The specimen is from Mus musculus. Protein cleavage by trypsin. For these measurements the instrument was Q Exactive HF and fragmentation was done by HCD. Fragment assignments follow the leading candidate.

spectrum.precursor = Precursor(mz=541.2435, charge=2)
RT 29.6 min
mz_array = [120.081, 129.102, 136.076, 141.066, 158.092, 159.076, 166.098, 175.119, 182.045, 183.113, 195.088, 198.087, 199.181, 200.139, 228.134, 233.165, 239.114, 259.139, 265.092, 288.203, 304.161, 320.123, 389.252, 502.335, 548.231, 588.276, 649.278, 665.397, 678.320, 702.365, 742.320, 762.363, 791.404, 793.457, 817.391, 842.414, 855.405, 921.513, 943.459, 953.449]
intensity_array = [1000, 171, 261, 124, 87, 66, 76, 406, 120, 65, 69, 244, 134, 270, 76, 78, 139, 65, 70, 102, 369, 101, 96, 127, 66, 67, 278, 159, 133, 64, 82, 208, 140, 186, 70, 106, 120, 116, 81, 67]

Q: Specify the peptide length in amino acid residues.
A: 9 amino acid residues.

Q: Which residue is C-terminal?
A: The residue is arginine (R).

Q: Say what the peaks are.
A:
  120.08 imm. F
  175.12 y1
  304.16 y2
  649.28 y5
  762.36 y6
  320.12 b3
  158.09 y1-NH3
  548.23 y4

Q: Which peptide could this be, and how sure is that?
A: DGFLTEDER
Estimated confidence: high, 99%
Competing matches: n/a

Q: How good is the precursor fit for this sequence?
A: Against the calculated m/z of 541.2435, the error is +0.1 ppm.